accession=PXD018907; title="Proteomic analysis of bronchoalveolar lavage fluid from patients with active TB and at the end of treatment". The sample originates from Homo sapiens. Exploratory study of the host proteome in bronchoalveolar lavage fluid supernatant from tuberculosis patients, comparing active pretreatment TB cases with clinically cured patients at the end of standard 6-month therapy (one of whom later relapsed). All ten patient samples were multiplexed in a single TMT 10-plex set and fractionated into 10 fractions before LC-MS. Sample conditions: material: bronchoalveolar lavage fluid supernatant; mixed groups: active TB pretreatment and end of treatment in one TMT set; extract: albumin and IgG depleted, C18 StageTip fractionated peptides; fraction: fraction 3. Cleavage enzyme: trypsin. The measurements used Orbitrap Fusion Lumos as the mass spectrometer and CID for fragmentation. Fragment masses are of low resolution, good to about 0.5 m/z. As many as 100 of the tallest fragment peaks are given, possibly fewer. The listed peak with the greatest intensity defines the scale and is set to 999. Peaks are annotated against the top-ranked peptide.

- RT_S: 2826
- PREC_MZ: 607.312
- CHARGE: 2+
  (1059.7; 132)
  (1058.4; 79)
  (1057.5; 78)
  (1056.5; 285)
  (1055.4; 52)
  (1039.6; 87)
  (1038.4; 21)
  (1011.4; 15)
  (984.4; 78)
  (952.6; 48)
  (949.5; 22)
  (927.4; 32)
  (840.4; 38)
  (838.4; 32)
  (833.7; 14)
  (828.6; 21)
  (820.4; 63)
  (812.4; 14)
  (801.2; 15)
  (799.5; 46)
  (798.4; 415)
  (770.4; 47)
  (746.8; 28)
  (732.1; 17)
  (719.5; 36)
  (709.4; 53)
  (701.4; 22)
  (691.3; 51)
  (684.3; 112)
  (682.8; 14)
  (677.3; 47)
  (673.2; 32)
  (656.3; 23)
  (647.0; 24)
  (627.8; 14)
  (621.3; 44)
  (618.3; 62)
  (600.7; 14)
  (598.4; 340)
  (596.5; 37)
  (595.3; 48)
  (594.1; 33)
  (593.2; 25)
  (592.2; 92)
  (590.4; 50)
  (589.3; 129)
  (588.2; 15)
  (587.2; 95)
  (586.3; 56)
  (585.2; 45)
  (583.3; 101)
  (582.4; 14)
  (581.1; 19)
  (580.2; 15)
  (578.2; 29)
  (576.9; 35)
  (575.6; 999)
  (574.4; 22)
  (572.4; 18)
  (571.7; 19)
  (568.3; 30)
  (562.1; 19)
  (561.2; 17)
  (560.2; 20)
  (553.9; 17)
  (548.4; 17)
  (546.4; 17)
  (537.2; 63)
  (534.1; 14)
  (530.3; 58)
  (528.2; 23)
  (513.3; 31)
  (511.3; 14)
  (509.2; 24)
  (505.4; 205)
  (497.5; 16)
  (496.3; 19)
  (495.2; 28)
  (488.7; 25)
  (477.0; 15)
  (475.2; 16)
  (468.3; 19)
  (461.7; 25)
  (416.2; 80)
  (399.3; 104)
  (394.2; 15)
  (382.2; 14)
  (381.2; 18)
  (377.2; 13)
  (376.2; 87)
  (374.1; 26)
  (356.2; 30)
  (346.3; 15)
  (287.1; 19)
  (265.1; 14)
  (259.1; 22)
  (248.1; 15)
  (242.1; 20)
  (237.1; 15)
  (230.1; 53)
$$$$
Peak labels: 259.1: a1+, 356.2: b2-H2O+, 374.1: b2+, 399.3: y4-NH3+, 416.2: y4+, 509.2: a3+, 513.3: y5-NH3+, 530.3: y5+, 537.2: b3+, 598.4: p-H2O++, 656.3: a4+, 677.3: y6+, 684.3: b4+, 770.4: a5+, 798.4: b5+, 799.5: b5+ iso1, 840.4: y7+, 927.4: y8+, 1039.6: b8+
Best candidate: (tmt)-GSYFNPGSR (confidence 0.99)
Modified residues: a TMT 6/10/11-plex tag on the N-terminus
Monoisotopic mass: 1212.6090 Da
Share of listed intensity explained: 28%
Cleavages seen: 6 of 8
Observed mass: 1212.609 Da
Peptide ends: one end was not made by the enzyme
Order not shown by the fragments: P6-S8